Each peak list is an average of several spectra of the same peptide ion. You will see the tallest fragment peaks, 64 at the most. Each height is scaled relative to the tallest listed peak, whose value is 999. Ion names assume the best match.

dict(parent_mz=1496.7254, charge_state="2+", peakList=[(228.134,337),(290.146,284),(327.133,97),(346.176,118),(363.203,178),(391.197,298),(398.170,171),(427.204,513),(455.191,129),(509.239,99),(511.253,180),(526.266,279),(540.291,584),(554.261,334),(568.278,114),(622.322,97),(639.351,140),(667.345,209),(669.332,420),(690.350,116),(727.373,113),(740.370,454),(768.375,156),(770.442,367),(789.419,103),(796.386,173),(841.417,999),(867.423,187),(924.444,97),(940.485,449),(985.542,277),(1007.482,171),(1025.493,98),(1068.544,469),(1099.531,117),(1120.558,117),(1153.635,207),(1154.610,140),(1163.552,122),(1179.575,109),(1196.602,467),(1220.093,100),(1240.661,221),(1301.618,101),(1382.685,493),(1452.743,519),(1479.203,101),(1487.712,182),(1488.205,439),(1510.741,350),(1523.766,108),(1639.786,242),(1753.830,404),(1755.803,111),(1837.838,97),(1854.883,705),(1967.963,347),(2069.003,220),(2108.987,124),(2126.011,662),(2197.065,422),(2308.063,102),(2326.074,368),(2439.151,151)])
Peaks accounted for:
b3	228.134
y2	290.146
int(YY)	327.133
a4	363.203
b4	391.197
int(AYY)	398.170
y3	427.204
int(AYYI)	511.253
a5	526.266
y4	540.291
b5	554.261
a6	639.351
b6	667.345
y5	669.332
y6	740.370
b7	796.386
y7	841.417
b8	867.423
b9	924.444
y8	940.485
b10-H2O	1007.482
b10	1025.493
y9	1068.544
b11-H2O	1120.558
y20²⁺	1163.552
y10-NH3	1179.575
y10	1196.602
y21²⁺	1220.093
y22²⁺	1301.618
y11	1382.685
precursor-H2O²⁺	1487.712
precursor-NH3²⁺	1488.205
y12	1510.741
y13	1639.786
y14	1753.830
y15-NH3	1837.838
y15	1854.883
y16	1967.963
y17	2069.003
y18-NH3	2108.987
y18	2126.011
y19	2197.065
Proposed sequence: GVAYYIEAGTLTNEQWQQVTAELHDR
Match confidence: confident
Runners-up: none found
Calculated monoisotopic mass: 2991.4363 Da; Intensity explained: 77%; From protein: Phosphoribosylformylglycinamidine synthase (purL, P15254); Position in protein: 109-134; Taxon: Escherichia coli

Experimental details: The material is from Escherichia coli. Spectra were acquired by HCD fragmentation.